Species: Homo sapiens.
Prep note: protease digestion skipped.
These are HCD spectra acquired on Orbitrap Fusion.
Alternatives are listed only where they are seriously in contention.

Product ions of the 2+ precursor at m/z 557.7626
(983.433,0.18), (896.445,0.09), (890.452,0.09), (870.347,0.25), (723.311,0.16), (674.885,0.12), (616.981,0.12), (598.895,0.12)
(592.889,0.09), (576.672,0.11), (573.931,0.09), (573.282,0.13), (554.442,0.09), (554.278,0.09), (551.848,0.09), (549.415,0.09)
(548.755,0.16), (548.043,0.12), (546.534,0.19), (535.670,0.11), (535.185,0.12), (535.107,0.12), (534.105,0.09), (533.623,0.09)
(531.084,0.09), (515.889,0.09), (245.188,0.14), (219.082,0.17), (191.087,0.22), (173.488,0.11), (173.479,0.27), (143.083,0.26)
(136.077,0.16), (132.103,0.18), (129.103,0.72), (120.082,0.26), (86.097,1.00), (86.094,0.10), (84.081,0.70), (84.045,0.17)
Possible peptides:
1. SMVEEFM[Oxidation]LL	99%
Modifications: oxidation on M7 | Chemical formula: C49H79N9O16S2 | Calculated mass: 1113.5086 Da | Matched intensity: 39% | Cleavages seen: 4 of 8 | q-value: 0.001
Fragment ions: L/I immonium at 86.097 | F immonium at 120.082 | b7 at 870.347 | a2 at 191.087 | b8 at 983.433 | y1 at 132.103 | b2 at 219.082 | E-H2O immonium at 84.045 | prec-H2O²⁺ at 548.755 | b6 at 723.311 | y2 at 245.188 | y7 at 896.445